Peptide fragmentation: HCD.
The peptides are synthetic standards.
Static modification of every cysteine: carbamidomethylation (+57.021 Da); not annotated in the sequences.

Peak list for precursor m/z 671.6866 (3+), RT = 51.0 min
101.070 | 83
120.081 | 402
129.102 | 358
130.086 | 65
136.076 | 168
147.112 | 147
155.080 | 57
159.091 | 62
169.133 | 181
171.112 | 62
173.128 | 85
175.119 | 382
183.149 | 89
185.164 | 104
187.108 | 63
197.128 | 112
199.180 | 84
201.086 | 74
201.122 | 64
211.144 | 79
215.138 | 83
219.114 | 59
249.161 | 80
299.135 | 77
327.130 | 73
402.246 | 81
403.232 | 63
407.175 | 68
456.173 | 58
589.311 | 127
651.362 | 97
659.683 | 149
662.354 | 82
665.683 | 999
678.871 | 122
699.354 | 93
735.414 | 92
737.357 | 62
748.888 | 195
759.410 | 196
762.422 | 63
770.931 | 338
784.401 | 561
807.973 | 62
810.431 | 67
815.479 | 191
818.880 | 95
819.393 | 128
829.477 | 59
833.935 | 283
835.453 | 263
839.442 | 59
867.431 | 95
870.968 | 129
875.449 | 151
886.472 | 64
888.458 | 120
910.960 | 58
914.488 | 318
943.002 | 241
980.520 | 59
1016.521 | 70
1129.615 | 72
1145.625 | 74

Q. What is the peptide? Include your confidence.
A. QGSAEALRALQEGLWLDR
Probability: 99%
Could also be: -

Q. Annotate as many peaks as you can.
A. 101.07 (a1), 159.09 (imm W), 171.11 (internal GL), 175.12 (y1), 201.09 (internal AE), 327.13 (b4-NH3), 403.23 (y3), 456.17 (b5-NH3), 589.31 (y4), 665.68 (precursor-H2O+++), 678.87 (y11++), 735.41 (y12++), 759.41 (y6), 762.42 (y13-NH3++), 770.93 (y13++), 835.45 (y14++), 867.43 (b9-NH3), 870.97 (y15++), 888.46 (y7), 910.96 (b17-H2O++), 914.49 (y16++), 943.00 (y17++), 980.52 (b10-NH3), 1016.52 (y8), 1129.62 (y9)